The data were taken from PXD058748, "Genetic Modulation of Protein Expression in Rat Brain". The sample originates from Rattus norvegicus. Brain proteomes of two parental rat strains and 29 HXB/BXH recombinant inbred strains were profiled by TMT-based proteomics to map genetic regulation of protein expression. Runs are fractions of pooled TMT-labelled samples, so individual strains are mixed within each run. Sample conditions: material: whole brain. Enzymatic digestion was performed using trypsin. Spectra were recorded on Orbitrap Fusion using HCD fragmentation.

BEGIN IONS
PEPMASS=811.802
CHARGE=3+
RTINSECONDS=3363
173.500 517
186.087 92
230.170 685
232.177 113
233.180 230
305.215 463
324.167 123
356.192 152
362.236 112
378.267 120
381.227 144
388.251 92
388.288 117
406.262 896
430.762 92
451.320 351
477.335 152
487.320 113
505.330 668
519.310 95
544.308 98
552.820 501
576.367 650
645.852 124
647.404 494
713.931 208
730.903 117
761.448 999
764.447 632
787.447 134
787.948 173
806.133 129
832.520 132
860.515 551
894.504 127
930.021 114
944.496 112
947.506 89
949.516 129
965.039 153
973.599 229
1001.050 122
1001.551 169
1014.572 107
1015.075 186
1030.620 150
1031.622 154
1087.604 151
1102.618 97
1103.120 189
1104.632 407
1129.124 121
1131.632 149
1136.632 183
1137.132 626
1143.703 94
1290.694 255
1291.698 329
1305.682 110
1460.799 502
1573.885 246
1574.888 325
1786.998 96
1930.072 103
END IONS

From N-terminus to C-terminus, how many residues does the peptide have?
A total of 18 residues.

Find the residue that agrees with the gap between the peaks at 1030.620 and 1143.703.
Gap of 113.083 observed, consistent with residue mass 113.084 for leucine or isoleucine (L/I).

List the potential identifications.
[+304.2071]-TVAANVIGIGEPSRPSEK[+304.2071] (99%)

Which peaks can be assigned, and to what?
186.087 = int. AN, 305.215 = tag ion, 356.192 = int. VAAN, 378.267 = a1, 406.262 = b1, 451.320 = y1, 477.335 = a2, 487.320 = b2-H2O, 505.330 = b2, 544.308 = y7-NH3²⁺, 552.820 = y7²⁺, 576.367 = b3, 645.852 = y9²⁺, 647.404 = b4, 730.903 = y11²⁺, 761.448 = b5, 764.447 = y4, 787.447 = y12²⁺, 787.948 = y12²⁺ M+1, 806.133 = p-NH3³⁺, 832.520 = a6, 860.515 = b6, 965.039 = y16²⁺, 973.599 = b7, 1014.572 = y17²⁺, 1015.075 = y17²⁺ M+1, 1030.620 = b8, 1031.622 = b8 M+1, 1087.604 = y7-NH3, 1104.632 = y7, 1143.703 = b9, 1290.694 = y9, 1291.698 = y9 M+1, 1460.799 = y11, 1573.885 = y12, 1574.888 = y12 M+1, 1786.998 = y14

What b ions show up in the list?
b1, b2, b3, b4, b5, b6, b7, b8 and b9.

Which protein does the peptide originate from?
Contactin-4 (Cntn4, Q62845), residues 674 to 691.

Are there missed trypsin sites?
Missed cleavages: none.

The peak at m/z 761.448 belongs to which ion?
Ion: b5. m/z: 761.448. Corresponds to the first 5 residues (TVAAN), charge 1+.